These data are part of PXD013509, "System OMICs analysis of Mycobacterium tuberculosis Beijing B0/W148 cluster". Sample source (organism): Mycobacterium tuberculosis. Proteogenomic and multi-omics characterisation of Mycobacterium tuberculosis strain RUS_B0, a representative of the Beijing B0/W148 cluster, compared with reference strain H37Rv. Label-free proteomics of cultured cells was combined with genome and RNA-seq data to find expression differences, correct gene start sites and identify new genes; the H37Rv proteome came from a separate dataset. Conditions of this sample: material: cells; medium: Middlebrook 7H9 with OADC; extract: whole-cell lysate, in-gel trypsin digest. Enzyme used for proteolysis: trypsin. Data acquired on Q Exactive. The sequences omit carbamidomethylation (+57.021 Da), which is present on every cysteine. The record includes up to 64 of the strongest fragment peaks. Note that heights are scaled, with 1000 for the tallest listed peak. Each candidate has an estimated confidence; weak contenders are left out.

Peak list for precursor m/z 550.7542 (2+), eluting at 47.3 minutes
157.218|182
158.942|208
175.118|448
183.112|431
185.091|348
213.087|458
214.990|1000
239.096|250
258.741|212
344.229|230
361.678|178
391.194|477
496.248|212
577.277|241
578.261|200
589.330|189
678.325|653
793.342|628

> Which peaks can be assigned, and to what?
m/z 175.12: y(1) +R
m/z 391.19: y(3) +SE
m/z 577.28: y(4) +W
m/z 678.33: y(5) +T
m/z 793.34: y(6) +D
m/z 183.11: a(2)
m/z 185.09: PD-CO internal
m/z 213.09: PD internal

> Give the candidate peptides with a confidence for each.
[Gln->pyro-Glu]-QVPDTWSER
Certainty: very high

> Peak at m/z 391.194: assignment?
What appears at m/z 391.194 is y(3), namely the last 3 residues (SER), charge 1+.

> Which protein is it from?
Electron transfer flavoprotein subunit beta (etfB, P9WNG7), residues 10 to 18.

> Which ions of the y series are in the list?
y1, y3, y4, y5 and y6.